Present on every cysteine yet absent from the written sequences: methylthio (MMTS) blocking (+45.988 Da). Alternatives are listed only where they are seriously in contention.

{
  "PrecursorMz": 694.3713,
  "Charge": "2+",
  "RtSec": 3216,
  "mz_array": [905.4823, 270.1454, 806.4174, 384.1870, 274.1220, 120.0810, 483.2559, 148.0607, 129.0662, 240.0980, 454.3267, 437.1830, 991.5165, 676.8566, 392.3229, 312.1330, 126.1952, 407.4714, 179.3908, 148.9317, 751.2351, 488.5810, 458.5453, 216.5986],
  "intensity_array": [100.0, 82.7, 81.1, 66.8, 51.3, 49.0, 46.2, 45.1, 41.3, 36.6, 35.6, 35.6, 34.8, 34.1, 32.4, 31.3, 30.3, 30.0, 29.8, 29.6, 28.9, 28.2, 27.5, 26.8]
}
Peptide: [Formyl]-IQNVVTSFAPQR
Certainty: 0.40
Lower-ranked matches: none of these 0.60
Precursor neutral mass: 1386.728 Da
Peaks accounted for: 905.4823 y8+, 270.1454 b2+, 806.4174 y7+, 384.1870 b3+, 120.0810 immonium F, 483.2559 b4+

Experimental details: The sample analysed here came from Mus musculus. Sample conditions: strain: C57BL/6; material: pancreas; health: normal; extract: extracellular matrix proteins. The digestion used trypsin. Run on Q Exactive HF-X.